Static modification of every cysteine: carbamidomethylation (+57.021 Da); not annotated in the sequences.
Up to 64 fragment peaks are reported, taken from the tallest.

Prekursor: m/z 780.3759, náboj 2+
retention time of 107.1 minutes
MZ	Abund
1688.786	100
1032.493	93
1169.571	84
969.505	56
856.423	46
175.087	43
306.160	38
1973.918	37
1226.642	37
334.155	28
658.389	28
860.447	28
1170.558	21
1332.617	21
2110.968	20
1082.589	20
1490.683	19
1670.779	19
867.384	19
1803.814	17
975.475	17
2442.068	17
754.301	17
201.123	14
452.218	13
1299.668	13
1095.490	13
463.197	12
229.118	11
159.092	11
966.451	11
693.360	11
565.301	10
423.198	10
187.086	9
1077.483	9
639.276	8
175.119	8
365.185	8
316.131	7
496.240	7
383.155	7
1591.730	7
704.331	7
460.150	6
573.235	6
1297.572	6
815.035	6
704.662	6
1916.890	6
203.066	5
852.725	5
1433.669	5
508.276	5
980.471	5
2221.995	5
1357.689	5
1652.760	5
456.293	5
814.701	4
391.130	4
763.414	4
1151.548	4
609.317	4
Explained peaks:
- 365.185: y_3
- 452.218: y_4
- 565.301: y_5
- 693.360: y_6
- 856.423: y_7
- 969.505: y_8
- 1082.589: y_9
- 1226.642: y_11
- 1357.689: y_12
- 203.066: b_2
- 391.130: b_4
- 704.331: b_7
- 867.384: b_8
- 460.150: b_5-18
- 573.235: b_6-18
Possible identities:
* DSMGSILYQLSSMK [near certain]
Modified residues: none; Elemental formula: C66H110N16O23S2; Theoretical neutral mass: 1558.7371 Da; Error: +0.1 ppm; Matched intensity: 22%
Likely also present: FWEVISDEHGIDPTGTYHGDSDLQLER/4 at m/z 779.86, with y_1 175.119, b_2 334.155, b_3 463.197, y_5 658.389, y_7 860.447, y_8 975.475, y_9 1032.493, y_11 1332.617, y_12 1433.669, y_13 1490.683, y_14 1591.730, y_15 1688.786, y_16 1803.814, y_17 1916.890, y_18 1973.918, y_19 2110.968, y_22 2442.068

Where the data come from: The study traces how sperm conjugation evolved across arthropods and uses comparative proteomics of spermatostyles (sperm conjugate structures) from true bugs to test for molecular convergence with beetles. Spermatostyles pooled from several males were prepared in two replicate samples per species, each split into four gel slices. Sample details: organism: Cuerna striata; material: spermatostyles (pooled from several males); extract: SDS-PAGE gel slice, in-gel tryptic digest; fraction: gel slice 3. Proteins were proteolysed with trypsin. The spectra were recorded on Orbitrap Fusion Lumos.